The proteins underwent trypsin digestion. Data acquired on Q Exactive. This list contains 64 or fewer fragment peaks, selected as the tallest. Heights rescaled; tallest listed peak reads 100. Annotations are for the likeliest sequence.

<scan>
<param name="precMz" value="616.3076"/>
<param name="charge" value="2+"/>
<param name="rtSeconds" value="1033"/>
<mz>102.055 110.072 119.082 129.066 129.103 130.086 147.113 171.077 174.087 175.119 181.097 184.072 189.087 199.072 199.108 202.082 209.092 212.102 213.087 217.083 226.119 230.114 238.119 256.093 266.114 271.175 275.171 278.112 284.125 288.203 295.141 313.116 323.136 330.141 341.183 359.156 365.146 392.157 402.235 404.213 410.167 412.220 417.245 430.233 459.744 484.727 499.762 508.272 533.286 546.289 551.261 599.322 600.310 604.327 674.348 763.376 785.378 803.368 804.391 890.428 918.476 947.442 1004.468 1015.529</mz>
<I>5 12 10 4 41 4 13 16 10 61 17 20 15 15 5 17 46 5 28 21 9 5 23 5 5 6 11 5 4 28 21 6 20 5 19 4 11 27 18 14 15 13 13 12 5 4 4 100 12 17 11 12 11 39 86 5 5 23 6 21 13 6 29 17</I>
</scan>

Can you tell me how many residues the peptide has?
The peptide is 11 residues long.

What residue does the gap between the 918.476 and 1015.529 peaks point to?
Measured gap 97.053 versus residue mass 97.053: a match to proline (P).

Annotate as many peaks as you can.
175.119 y1
189.087 a2
199.072 b2-H2O
217.083 b2
271.175 internal KAA
341.183 internal PDK
402.235 y7++
412.220 internal PDKA
459.744 y8++
499.762 y9-NH3++
508.272 y9++
533.286 y4
604.327 y5
918.476 y8
1015.529 y9

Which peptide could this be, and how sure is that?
{"TDPDKAAMQVR": 0.99}
Likely also present: EPGGSEGAEEIR/2 at m/z 615.78, with b3 284.125, y2 288.203, y3 417.245, y4 546.289, y6 674.348, y8 890.428, y9 947.442, y10 1004.468